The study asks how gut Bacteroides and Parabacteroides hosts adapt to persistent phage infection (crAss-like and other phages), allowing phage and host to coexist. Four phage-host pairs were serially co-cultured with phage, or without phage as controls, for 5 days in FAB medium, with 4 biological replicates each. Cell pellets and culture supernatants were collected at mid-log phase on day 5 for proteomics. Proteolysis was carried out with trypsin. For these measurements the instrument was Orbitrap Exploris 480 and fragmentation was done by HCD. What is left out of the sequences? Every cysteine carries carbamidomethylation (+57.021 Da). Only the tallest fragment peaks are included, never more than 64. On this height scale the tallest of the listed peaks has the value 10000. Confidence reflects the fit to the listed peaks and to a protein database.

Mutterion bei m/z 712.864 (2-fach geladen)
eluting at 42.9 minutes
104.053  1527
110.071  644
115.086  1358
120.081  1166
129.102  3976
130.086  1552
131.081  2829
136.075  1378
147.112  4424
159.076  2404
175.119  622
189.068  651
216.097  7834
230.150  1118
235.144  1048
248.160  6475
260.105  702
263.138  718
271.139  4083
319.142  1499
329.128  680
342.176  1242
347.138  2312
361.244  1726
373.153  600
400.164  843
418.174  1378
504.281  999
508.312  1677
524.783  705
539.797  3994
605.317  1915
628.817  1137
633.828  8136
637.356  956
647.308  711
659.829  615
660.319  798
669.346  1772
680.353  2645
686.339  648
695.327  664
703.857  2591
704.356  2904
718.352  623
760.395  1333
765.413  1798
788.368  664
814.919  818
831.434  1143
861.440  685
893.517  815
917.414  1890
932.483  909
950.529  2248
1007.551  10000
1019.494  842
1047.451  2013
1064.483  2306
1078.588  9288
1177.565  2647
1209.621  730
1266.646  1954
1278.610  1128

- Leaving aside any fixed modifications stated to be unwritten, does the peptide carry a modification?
  No, there is none to report.

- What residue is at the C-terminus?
  The residue is lysine (K).

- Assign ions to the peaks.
  147.112 (y1), 248.160 (y2), 361.244 (y3), 508.312 (y4), 637.356 (y5), 765.413 (y6), 950.529 (y8), 1007.551 (y9), 504.281 (y9++), 1078.588 (y10), 539.797 (y10++), 1209.621 (y11), 605.317 (y11++), 1266.646 (y12), 633.828 (y12++), 669.346 (y13++), 159.076 (b2), 216.097 (b3), 347.138 (b4), 418.174 (b5), 788.368 (b9), 917.414 (b10), 1064.483 (b11), 1177.565 (b12), 1278.610 (b13), 129.102 (y1-H2O), 130.086 (y1-NH3), 230.150 (y2-H2O), 329.128 (b4-H2O), 400.164 (b5-H2O), 1047.451 (b11-NH3), 131.081 (a2), 319.142 (a4), 703.857 (precursor-H2O++), 189.068 (internal GM), 260.105 (internal AGM), 104.053 (immonium M), 120.081 (immonium F), 704.356 (precursor-H2O++ isotope)

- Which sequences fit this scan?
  {"SAGMAGGKQEFLTK": "99%"}

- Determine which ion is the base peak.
  For m/z 1007.551, the assignment is y9: the last 9 residues (GGKQEFLTK), charge 1+.